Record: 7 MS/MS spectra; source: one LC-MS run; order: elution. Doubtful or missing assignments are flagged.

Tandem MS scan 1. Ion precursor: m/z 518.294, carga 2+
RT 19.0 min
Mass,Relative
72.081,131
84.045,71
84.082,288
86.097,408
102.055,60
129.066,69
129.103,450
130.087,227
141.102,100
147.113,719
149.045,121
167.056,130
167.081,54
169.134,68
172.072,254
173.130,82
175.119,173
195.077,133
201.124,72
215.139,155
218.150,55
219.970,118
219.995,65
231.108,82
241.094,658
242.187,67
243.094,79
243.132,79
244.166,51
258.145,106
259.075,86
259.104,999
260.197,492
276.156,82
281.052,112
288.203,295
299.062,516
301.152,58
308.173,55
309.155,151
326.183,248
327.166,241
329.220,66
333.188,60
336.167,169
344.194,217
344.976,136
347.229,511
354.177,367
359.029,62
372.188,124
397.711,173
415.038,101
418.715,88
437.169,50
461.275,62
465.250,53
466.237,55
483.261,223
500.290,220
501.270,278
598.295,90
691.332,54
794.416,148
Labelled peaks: -
Rank 1: unidentified

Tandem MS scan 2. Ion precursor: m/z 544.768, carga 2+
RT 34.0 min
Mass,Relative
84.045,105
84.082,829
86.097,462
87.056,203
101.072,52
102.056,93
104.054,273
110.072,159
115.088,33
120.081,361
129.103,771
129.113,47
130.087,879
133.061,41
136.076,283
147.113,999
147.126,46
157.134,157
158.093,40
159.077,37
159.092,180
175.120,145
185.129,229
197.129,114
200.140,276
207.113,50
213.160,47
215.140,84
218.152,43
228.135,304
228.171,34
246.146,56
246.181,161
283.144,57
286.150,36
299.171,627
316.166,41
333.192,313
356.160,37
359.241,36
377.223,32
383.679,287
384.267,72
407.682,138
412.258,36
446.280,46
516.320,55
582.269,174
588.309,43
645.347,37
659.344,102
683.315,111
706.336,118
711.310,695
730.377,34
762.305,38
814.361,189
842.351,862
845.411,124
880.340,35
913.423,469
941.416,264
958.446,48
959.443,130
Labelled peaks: -
Rank 1: none found

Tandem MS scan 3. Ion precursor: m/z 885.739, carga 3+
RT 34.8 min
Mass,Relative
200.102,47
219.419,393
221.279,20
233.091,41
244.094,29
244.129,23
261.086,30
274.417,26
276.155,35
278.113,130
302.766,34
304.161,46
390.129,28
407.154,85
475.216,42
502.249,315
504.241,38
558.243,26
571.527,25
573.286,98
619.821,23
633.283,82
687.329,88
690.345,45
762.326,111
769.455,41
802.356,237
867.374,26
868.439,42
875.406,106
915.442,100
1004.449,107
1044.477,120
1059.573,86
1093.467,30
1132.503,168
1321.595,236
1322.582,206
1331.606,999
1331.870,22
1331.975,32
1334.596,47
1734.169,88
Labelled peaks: -
Rank 1: no peptide assigned

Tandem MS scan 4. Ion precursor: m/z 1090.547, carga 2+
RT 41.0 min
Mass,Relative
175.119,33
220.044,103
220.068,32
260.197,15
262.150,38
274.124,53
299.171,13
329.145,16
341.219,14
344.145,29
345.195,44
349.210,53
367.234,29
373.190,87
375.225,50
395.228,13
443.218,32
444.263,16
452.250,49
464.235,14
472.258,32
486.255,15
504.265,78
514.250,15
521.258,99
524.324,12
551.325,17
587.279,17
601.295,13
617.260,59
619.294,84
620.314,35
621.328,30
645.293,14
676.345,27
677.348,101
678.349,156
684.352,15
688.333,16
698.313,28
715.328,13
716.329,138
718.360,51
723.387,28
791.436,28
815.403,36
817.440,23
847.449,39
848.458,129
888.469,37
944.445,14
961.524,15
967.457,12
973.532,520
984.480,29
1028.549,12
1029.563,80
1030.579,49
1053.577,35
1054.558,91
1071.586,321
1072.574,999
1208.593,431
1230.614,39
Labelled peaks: -
Rank 1: unassigned

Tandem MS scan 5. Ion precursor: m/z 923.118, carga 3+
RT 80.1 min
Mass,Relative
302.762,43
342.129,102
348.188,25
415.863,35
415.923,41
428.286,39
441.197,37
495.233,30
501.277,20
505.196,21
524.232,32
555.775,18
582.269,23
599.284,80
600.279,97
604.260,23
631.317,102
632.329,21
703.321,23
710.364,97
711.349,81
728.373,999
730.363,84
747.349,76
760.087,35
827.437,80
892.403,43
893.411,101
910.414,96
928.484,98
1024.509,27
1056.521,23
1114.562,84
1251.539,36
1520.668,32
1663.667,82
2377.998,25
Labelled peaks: -
Rank 1: unassigned
Seems to contain ions of: QFSGPVMYPDEVTSLWTVPPWNSK/3 at m/z 922.45, with 348.188 [y3]; 631.317 [y5]; 728.373 [y6]; 747.349 [b7]; 827.437 [y7]; 910.414 [b8]; 928.484 [y8]; 1114.562 [y9]; 1251.539 [b11]

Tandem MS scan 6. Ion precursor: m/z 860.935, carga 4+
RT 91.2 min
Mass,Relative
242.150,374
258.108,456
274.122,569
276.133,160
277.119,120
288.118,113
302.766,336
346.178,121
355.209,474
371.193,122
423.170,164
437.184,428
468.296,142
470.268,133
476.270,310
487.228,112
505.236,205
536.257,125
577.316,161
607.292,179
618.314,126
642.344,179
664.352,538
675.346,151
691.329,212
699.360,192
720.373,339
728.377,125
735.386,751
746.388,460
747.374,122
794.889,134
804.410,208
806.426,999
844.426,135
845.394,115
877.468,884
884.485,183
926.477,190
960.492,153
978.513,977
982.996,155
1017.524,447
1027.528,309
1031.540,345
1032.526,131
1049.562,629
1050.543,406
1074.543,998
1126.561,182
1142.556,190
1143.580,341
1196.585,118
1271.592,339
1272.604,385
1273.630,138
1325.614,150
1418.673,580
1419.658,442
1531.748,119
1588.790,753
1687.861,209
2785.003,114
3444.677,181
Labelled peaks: -
Rank 1: no reliable match

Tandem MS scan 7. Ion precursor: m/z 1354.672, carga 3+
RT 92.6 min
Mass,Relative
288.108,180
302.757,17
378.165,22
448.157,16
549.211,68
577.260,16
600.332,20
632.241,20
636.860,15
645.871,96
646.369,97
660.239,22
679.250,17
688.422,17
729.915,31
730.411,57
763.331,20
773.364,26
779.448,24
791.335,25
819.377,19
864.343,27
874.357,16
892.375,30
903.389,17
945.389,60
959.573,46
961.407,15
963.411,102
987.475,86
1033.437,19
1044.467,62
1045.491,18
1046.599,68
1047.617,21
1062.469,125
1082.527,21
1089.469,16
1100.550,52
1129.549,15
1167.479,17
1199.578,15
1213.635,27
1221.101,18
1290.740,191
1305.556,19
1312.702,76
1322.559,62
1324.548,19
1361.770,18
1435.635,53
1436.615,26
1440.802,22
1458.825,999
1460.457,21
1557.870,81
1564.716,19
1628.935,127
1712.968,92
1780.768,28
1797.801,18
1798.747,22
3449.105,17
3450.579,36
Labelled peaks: -
Rank 1: unassigned

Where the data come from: The biological material was derived from Drosophila melanogaster. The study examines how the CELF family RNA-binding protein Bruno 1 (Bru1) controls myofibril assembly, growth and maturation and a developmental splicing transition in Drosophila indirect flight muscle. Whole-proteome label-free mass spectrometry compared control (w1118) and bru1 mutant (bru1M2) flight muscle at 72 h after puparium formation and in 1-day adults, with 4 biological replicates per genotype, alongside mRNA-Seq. The sample: material: flight muscle. The proteins were cleaved with trypsin. Note that the data were acquired on Q Exactive HF with HCD fragmentation.